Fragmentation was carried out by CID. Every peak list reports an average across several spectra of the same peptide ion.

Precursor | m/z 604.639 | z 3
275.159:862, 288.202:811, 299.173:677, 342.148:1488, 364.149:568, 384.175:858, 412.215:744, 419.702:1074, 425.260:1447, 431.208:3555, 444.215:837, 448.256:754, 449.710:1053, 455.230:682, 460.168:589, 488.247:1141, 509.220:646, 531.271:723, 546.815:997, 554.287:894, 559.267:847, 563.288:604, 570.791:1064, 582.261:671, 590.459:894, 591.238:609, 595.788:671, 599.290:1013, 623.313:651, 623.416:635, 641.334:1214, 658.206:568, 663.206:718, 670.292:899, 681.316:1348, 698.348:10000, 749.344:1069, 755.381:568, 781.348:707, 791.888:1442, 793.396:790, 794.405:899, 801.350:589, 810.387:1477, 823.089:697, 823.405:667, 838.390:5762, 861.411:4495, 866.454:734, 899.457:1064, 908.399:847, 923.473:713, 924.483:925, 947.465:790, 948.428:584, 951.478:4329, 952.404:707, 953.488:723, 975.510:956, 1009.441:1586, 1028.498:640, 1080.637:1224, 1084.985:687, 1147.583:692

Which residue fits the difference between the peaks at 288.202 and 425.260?
The residue matching the gap of 137.058 is histidine (H), residue mass 137.059.

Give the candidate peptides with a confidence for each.
TEGRPEPALYGSEHIR (confident)

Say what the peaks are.
- 288.202: y2
- 384.175: b7 2+
- 419.702: b8 2+
- 425.260: y3
- 431.208: y7 2+
- 444.215: b4
- 554.287: y4
- 563.288: y10-NH3 2+
- 623.313: y5-H2O
- 641.334: y5
- 670.292: b6
- 681.316: y6-NH3
- 698.348: y6
- 749.344: b7-H2O
- 810.387: b15-H2O 2+
- 838.390: b8
- 861.411: y7
- 923.473: a9
- 951.478: b9
- 1028.498: y9-NH3

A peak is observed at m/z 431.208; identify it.
The ion observed at m/z 431.208 is y7 2+. It represents the last 7 residues (YGSEHIR), charge 2+.